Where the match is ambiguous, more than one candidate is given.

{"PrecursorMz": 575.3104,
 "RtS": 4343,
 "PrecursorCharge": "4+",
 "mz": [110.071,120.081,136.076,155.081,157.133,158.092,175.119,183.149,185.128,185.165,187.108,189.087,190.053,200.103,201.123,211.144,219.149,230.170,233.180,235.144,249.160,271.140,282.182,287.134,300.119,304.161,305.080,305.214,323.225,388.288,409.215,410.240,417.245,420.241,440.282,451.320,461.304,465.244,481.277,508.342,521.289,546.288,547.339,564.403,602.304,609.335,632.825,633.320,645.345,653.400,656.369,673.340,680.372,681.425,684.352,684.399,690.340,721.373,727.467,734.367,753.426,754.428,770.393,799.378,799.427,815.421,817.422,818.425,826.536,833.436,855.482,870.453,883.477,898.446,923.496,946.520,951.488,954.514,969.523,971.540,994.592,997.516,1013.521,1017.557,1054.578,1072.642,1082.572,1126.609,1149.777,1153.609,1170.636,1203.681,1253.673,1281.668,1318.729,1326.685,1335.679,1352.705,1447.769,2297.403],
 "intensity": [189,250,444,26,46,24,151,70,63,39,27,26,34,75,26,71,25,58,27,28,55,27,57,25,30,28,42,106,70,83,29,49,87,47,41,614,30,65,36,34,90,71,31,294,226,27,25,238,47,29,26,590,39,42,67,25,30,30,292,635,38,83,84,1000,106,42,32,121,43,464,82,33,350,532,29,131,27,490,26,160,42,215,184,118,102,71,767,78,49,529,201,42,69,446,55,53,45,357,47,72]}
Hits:
1. [TMTpro]-C[Carbamidomethyl]HAPLAQAQALVTSELER (firm)
Modifications: a TMTpro tag on the N-terminus and carbamidomethylation on C1
Molecular formula: C92[13C]7H165N27[15N]2O31S
Theoretical neutral mass: 2297.2123 Da
Explained intensity: 53%
Backbone bonds with an ion: 17 of 17
Protein: Protein FAM136A (Fam136a, B0BN94)
Protein positions: 57-74
Organism: Rattus norvegicus
Precursor neutral mass: 2297.212 Da
Stretches of unproven order: none
Ions assigned: 110.07 [H immonium], 157.13 [internal LA-CO], 158.09 [y(1)-NH3], 175.12 [y(1)], 183.15 [internal PL-CO], 185.13 [internal LA], 189.09 [internal TS], 200.10 [internal AQ], 201.12 [internal VT], 211.14 [internal PL], 271.14 [internal AQA], 282.18 [internal APL], 287.13 [y(2)-NH3], 304.16 [y(2)], 305.21 [tag ion], 410.24 [internal PLAQ], 417.25 [y(3)], 465.24 [b(1)], 481.28 [internal PLAQA], 546.29 [y(4)], 602.30 [b(2)], 609.34 [internal PLAQAQ], 632.83 [b(9)-NH3^2], 633.32 [y(5)], 645.35 [a(3)], 673.34 [b(3)], 734.37 [y(6)], 770.39 [b(4)], 815.42 [y(7)-H2O], 833.44 [y(7)], 855.48 [a(5)], 883.48 [b(5)], 946.52 [y(8)], 954.51 [b(6)], 1017.56 [y(9)], 1054.58 [a(7)], 1082.57 [b(7)], 1153.61 [b(8)], 1253.67 [a(9)], 1281.67 [b(9)], 1335.68 [b(10)-NH3], 1352.71 [b(10)], 1447.77 [b(11)-H2O]

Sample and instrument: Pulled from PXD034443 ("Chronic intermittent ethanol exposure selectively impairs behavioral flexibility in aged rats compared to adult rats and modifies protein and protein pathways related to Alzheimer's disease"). The sample comes from Rattus norvegicus. Sample conditions: material: hippocampus; time: young adult (8 weeks old at start); tmt mix: ethanol gavage and water gavage rats; fraction: 24. Proteins were digested with trypsin. Tandem mass spectra were obtained on Q Exactive HF.